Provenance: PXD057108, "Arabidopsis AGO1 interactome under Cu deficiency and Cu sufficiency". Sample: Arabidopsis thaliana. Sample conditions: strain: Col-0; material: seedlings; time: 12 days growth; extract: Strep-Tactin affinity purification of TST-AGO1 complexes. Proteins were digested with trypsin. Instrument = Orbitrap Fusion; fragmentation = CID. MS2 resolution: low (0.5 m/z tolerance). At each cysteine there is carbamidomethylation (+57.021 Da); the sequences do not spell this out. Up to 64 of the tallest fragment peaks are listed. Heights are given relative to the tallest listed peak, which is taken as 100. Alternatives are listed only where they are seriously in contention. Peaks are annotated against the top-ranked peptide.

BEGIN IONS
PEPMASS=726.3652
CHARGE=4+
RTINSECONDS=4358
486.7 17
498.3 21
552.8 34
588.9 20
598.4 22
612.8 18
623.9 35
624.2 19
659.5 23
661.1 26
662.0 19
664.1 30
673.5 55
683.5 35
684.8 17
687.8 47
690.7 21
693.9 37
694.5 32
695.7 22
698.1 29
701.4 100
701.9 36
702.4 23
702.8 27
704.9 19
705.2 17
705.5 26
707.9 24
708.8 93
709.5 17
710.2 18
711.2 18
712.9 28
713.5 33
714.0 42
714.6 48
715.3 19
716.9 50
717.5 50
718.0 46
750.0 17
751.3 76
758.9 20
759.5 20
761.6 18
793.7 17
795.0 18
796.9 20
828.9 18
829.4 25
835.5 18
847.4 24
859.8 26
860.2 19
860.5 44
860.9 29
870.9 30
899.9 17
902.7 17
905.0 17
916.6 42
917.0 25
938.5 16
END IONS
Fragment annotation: y14^2 (659.5); y16^2 (758.9); y18^2 (859.8); y19^2 (916.6); b13^2 (693.9); b16^2 (828.9); b18^2 (899.9)
Leading candidate: KISDGDLQDVLMAAQAAADSAERAASAAR 90%
Elemental formula: C118H200N38O45S
Monoisotopic mass: 2901.4250 Da
Intensity explained: 10%
Cleavages seen: 6 of 28
Precursor neutral mass: 2901.432 Da
Residues whose order the peaks leave open: K1-V10, M12-A13, A14-Q15, D19-R29